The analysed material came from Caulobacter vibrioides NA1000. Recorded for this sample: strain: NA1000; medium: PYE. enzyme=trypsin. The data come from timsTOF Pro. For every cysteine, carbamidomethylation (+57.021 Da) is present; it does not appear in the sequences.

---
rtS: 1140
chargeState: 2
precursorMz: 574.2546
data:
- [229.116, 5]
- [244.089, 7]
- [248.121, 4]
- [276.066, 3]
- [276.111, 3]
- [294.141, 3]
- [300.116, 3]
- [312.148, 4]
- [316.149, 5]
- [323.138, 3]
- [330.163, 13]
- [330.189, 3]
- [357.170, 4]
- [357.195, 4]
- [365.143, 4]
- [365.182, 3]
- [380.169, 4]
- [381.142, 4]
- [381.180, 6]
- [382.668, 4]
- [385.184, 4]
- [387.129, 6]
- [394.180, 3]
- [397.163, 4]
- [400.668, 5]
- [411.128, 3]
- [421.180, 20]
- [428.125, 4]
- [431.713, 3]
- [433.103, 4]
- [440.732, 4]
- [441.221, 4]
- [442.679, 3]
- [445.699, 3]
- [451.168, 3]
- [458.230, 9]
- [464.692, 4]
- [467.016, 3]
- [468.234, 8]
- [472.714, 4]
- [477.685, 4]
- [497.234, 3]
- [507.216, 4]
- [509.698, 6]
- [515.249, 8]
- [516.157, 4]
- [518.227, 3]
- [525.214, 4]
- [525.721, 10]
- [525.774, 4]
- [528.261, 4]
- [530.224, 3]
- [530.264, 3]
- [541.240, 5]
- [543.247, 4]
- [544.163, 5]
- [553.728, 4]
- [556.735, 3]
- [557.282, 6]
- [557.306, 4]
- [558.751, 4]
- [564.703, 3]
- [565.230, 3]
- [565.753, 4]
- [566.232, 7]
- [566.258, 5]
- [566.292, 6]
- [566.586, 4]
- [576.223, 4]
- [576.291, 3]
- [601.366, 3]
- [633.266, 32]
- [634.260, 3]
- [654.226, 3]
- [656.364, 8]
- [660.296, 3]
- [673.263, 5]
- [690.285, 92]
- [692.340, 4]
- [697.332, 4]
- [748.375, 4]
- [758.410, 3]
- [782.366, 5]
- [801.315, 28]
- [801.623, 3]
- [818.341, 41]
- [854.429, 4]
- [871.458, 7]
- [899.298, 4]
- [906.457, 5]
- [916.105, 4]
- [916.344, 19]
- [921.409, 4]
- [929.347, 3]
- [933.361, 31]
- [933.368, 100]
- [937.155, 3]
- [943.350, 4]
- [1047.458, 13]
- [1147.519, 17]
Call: TLDQGPDMDR, probability 0.99
Mods: none; Formula: C45H74N14O19S; Calculated monoisotopic mass: 1146.4975 Da; Error: -2.5 ppm; Intensity explained: 50%; Source protein: 33 kDa chaperonin (hslO, B8GYL6); Protein positions: 131-140; Protein's organism: Caulobacter vibrioides; Neutral mass: 1146.495 Da
Peak annotations: 933.368 is y8, 690.285 is y6, 818.341 is y7, 633.266 is y5, 801.315 is y7-NH3, 421.180 is y3, 916.344 is y8-NH3, 330.163 is b3, 458.230 is b4, 515.249 is b5, 566.258 is precursor-NH3^2 M+1, 673.263 is y6-NH3, 229.116 is LD internal, 400.668 is y7-H2O^2, 565.753 is precursor-NH3^2, 497.234 is b5-H2O